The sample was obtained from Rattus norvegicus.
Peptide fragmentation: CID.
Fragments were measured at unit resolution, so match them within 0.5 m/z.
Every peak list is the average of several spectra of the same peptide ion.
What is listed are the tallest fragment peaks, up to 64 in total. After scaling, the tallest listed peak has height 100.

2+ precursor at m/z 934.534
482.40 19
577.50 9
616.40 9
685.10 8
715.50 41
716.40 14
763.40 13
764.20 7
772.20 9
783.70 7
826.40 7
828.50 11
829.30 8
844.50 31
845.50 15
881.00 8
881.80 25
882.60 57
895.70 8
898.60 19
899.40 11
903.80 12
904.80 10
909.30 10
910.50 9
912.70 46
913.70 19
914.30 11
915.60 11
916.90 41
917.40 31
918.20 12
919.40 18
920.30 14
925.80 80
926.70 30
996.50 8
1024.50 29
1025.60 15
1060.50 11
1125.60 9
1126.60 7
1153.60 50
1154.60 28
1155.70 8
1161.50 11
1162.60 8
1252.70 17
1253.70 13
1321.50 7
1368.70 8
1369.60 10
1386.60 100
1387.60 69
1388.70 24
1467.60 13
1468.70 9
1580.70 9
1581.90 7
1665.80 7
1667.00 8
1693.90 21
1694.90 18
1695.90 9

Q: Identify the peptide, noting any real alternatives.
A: VLLRPQTSEEVSQILR, 99%

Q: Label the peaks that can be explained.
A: 482.40: b4, 577.50: b10 2+, 616.40: y5, 685.10: y12-H2O 2+, 715.50: y6, 716.40: y6 13C, 772.20: y13 2+, 826.40: y7-H2O, 828.50: y14 2+, 844.50: y7, 845.50: y7 13C, 895.70: b8, 925.80: p-H2O 2+, 1024.50: b9, 1025.60: b9 13C, 1060.50: y9, 1125.60: a10, 1153.60: b10, 1154.60: b10 13C, 1161.50: y10, 1162.60: y10 13C, 1252.70: b11, 1253.70: b11 13C, 1321.50: b12-H2O, 1368.70: y12-H2O, 1369.60: y12-NH3, 1386.60: y12, 1387.60: y12 13C, 1467.60: b13, 1468.70: b13 13C, 1580.70: b14, 1665.80: a15, 1693.90: b15, 1694.90: b15 13C

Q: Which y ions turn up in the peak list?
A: y5, y6, y7, y9, y10, y12, y13 and y14.